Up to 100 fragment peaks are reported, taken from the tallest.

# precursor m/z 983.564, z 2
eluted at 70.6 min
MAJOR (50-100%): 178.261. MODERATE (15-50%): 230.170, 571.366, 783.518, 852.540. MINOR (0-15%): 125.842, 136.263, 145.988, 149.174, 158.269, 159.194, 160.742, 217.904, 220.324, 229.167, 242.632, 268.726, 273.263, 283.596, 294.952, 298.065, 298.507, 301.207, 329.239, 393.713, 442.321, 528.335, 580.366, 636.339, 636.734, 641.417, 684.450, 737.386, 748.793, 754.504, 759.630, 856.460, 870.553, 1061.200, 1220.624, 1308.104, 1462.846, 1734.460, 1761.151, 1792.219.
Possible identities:
- (tmt)-ALNILQSTNMAFGK(tmt) (confidence 90%)
Modified residues: a TMT 6/10/11-plex tag on the N-terminus and a TMT 6/10/11-plex tag on K14
Explained intensity: 15%
Bond coverage: 5 of 13
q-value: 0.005
Observed mass: 1965.113 Da
What each peak is:
230.170 tag ion
528.335 b(3)
301.207 b(1)
641.417 b(4)
580.366 y(3)
754.504 b(5)

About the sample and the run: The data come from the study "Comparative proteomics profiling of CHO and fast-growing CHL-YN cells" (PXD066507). Sample: Cricetulus griseus. Sample details: tmt channels: CHO-K1-IgG cells, CHL-YN-IgG cells, lung tissue (triplicates); fraction: 23. Enzyme used for proteolysis: trypsin. How were the spectra acquired? On Orbitrap Fusion Lumos, using HCD.